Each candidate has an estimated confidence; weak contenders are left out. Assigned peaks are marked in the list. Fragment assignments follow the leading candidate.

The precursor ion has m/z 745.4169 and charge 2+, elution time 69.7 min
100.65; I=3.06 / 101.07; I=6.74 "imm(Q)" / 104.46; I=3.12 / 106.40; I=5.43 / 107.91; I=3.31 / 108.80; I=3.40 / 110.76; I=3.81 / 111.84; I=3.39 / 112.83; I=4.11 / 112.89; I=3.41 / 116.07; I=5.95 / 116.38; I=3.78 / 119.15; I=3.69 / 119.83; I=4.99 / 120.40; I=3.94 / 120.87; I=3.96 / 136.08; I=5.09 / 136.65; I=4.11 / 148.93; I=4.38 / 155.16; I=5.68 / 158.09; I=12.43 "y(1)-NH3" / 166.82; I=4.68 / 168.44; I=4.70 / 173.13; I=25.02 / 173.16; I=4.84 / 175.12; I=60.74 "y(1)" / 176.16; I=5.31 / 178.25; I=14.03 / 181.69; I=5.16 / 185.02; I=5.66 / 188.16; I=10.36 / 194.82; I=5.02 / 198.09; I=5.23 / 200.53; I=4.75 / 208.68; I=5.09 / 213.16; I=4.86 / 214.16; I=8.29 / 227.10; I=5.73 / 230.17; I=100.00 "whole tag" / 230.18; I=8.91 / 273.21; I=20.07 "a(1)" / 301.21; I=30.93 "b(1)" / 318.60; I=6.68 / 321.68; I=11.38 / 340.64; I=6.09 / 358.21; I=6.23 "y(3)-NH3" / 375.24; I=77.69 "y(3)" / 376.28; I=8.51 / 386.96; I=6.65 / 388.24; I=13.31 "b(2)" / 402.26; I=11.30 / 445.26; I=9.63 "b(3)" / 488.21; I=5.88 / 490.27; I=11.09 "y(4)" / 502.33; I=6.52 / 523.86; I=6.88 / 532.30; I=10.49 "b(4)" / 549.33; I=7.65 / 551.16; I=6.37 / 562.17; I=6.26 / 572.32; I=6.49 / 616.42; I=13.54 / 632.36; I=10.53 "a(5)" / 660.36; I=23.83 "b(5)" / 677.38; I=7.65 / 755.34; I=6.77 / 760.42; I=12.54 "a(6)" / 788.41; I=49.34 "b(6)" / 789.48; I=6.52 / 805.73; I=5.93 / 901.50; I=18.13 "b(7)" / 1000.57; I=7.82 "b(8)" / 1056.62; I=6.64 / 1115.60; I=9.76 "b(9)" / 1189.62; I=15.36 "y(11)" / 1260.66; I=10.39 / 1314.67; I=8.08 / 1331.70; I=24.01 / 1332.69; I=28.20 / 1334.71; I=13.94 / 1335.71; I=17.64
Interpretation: (+229.16)-ASGSQQIVDSIR
Conf.: 99%
Modified residues: a TMT 6/10/11-plex tag on the N-terminus | Molecular formula: C59[13C]4H109N18[15N]O22 | Calculated monoisotopic mass: 1488.8099 Da | Mass error: +6.3 ppm | Share of listed intensity explained: 53% | Bonds covered: 10 of 11 | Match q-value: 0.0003 | Protein match: Methyl-accepting chemotaxis sensory transducer (Dhaf_1373, B8G2B1) | Residues: 507-518 | Organism: Desulfitobacterium hafniense | Measured neutral mass: 1488.819 Da | Termini: one end was not made by the enzyme | Stretches of unproven order: S10-I11

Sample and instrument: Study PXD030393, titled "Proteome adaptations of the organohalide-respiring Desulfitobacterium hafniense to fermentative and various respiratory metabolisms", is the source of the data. Species sampled: Desulfitobacterium hafniense DCB-2. Experimental condition: strain: DCB-2; material: cells; extract: OFF-Gel peptide fraction; fraction: 07. The proteins were cleaved with trypsin. Mass spectrometer Orbitrap Fusion Lumos, fragmentation HCD.